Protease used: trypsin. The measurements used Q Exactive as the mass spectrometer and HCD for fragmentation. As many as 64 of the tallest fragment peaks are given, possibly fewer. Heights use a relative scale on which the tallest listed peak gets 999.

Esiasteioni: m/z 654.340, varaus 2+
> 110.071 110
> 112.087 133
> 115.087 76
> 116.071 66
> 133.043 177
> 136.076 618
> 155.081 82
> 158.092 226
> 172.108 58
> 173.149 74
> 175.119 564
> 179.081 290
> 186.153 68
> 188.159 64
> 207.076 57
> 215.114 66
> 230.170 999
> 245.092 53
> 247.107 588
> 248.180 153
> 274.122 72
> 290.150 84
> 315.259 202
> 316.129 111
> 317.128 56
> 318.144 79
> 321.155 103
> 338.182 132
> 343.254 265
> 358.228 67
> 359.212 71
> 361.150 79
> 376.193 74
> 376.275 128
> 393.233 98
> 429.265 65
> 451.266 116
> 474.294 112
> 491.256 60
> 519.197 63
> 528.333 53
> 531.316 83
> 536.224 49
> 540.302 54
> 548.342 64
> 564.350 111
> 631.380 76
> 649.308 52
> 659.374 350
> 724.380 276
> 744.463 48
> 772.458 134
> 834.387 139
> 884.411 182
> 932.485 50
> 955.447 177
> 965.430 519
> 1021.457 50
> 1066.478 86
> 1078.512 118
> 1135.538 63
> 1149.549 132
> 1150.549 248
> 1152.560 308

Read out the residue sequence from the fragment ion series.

Precursor (2+) at m/z 654.340: neutral mass 1306.665 Da.

y ions in order from the C-terminus, measured from water plus a proton (19.018):
y1 175.119: +156.101 = R
y ion 376.193: +201.074 = a gap consistent with N + S
y ion 536.224: +160.031 = C(+57.02)
y ion 649.308: +113.084 = L/I
y ion 834.387: +185.079 = a gap consistent with A + N, or G + Q
y ion 965.430: +131.043 = M
MH+ - last y ion: 342.24 = L/I with the terminal +229.16

The b series is read from the N-terminus and starts from a proton (1.007):
b1 343.254: +342.247 = L/I with the terminal +229.16
b2 474.294: +131.040 = M
b3 531.316: +57.022 = G
b4 659.374: +128.058 = Q
b5 772.458: +113.084 = L/I
b6 932.485: +160.027 = C(+57.02)

So far the sequence reads [TMT6plex]-LMGQLC[Carbamidomethyl]<201.074>R, with masses in place of the unread parts. Leu and Ile weigh the same, so both are written L.

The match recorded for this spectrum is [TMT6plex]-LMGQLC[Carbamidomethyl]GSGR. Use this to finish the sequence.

201.074 = GSG (calculated 201.075)
Calculated mass 1306.669 Da; observed 1306.665 Da.

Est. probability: 99%
Explained peaks: {"112.087": "immonium R-NH3", "133.043": "immonium C(cam)", "158.092": "y1-NH3", "175.119": "y1", "215.114": "y2-NH3", "230.170": "tag ion", "315.259": "a1", "317.128": "internal MGQ", "343.254": "b1", "376.193": "y4", "474.294": "b2", "519.197": "y5-NH3", "531.316": "b3", "536.224": "y5", "631.380": "a4", "649.308": "y6", "659.374": "b4", "744.463": "a5", "772.458": "b5", "834.387": "y8", "932.485": "b6", "965.430": "y9"}